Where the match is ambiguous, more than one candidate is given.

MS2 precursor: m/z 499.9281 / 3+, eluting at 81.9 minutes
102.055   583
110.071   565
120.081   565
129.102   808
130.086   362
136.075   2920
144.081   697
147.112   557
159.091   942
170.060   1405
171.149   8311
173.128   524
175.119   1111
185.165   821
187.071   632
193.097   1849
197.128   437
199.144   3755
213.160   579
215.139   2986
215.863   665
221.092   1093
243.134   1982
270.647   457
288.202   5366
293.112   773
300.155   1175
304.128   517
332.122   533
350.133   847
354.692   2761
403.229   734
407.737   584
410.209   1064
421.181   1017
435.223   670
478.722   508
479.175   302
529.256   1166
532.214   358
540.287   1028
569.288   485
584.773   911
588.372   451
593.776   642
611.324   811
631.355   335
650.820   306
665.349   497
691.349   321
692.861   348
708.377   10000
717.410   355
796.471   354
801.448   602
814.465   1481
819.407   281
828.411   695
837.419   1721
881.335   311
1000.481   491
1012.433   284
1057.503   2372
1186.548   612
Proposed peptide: VVLEGYEPAHDLR (secure)
Monoisotopic mass: 1496.7623 Da
Matched intensity: 80%
Bond coverage: 11 of 12
Observed mass: 1496.762 Da
Residues the ladder does not order: none
Identified fragments: [(175.119, "y1+"), (288.202, "y2+"), (403.229, "y3+"), (540.287, "y4+"), (270.647, "y4++"), (611.324, "y5+"), (708.377, "y6+"), (354.692, "y6++"), (837.419, "y7+"), (1000.481, "y8+"), (1057.503, "y9+"), (529.256, "y9++"), (1186.548, "y10+"), (593.776, "y10++"), (199.144, "b2+"), (691.349, "y6-NH3+"), (819.407, "y7-H2O+"), (410.209, "y7-H2O++"), (584.773, "y10-H2O++"), (171.149, "a2+"), (185.165, "int VL-CO"), (187.071, "int EG"), (193.097, "int GY-CO"), (213.160, "int VL"), (215.139, "int LE-CO"), (221.092, "int GY"), (243.134, "int LE"), (293.112, "int YE"), (300.155, "int LEG"), (332.122, "int EGY-H2O"), (350.133, "int EGY"), (421.181, "int PAHD"), (479.175, "int EGYE"), (102.055, "imm E"), (110.071, "imm H"), (136.075, "imm Y")]

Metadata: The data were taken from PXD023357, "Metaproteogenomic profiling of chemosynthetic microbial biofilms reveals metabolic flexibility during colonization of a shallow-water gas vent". Conditions of this sample: organism: microbial mat metagenome (Epsilon- and Gammaproteobacteria); material: filamentous microbial biofilm; setting: shallow-water marine gas vent, about 3 m depth; extract: total protein, Laemmli buffer and urea, in-gel trypsin digest; method: label-free nanoLC-MS/MS, C18, Q Exactive HF, data-dependent acquisition. Peptides were produced with trypsin as the protease.